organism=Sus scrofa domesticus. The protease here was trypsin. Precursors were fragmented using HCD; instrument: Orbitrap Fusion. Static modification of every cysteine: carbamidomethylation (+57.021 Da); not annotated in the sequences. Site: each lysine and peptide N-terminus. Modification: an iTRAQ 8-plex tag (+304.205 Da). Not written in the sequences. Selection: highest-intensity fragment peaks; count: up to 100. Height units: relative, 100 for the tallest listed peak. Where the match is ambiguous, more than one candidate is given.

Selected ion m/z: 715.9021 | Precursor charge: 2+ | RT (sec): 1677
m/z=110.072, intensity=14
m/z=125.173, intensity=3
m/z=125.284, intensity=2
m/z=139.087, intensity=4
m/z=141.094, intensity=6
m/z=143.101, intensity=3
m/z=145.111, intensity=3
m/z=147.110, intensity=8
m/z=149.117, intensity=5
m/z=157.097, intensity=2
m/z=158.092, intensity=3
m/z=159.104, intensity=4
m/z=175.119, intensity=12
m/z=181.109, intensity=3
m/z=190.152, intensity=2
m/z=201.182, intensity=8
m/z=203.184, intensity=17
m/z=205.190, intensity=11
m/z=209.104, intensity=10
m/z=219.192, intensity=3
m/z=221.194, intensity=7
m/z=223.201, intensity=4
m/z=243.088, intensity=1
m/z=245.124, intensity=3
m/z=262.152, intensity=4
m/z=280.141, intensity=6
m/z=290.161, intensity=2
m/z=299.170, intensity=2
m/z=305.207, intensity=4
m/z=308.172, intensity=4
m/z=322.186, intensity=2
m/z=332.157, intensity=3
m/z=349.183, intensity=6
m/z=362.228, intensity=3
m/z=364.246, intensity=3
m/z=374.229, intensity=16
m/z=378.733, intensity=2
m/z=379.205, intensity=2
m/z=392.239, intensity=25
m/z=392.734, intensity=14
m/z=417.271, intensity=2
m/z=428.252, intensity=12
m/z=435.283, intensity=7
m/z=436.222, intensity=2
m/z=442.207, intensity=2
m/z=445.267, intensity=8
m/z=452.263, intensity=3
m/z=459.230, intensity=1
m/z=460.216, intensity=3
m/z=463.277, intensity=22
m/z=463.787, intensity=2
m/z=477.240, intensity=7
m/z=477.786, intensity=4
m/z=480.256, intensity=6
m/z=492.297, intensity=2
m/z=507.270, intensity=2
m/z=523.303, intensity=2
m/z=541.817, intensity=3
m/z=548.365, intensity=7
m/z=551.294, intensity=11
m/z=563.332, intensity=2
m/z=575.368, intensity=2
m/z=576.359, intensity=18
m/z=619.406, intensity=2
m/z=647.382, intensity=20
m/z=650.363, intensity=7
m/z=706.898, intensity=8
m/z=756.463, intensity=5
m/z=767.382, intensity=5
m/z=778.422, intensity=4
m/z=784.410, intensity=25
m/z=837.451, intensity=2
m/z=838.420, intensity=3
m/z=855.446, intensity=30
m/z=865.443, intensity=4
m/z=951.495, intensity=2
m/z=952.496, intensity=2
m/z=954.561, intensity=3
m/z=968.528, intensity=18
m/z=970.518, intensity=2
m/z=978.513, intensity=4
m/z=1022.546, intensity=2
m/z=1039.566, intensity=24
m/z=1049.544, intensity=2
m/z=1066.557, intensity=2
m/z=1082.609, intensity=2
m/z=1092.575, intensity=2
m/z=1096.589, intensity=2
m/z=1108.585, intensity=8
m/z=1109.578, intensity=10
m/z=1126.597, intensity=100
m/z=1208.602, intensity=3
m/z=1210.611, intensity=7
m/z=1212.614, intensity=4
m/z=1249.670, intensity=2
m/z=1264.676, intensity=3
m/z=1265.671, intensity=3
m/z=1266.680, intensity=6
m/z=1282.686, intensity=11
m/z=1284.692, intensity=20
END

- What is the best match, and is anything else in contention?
  1. SALAHAVQSSR (confidence 0.99)

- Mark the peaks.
  immonium H (110.072); y1-NH3 (158.092); y1 (175.119); internal-AH-CO (181.109); internal-AH (209.104); y2-NH3 (245.124); y2 (262.152); y5-NH3++ (280.141); internal-AVQ (299.170); internal-HAV (308.172); internal-LAH (322.186); y3-NH3 (332.157); y3 (349.183); a1 (364.246); internal-AHAV (379.205); b1 (392.239); b5++ (392.734); b6++ (428.252); a2 (435.283); b2-H2O (445.267); y4-H2O (459.230); y4-NH3 (460.216); b2 (463.277); y4 (477.240); b7++ (477.786); b8++ (541.817); a3 (548.365); b3 (576.359); p-H2O++ (706.898); y7-NH3 (767.382); y7 (784.410); y8-NH3 (838.420); y8 (855.446); y9-NH3 (951.495); y9-NH3 isotope (952.496); b7 (954.561); y9 (968.528); y10-NH3 (1022.546); y10 (1039.566); b8 (1082.609)

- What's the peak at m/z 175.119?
  m/z 175.119 is labelled y1, which refers to the last residue (R), charge 1+.

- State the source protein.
  Myosin-4 (MYH4, Q9TV62), residues 1329 to 1339 (not unique: other genes encoding it, 11).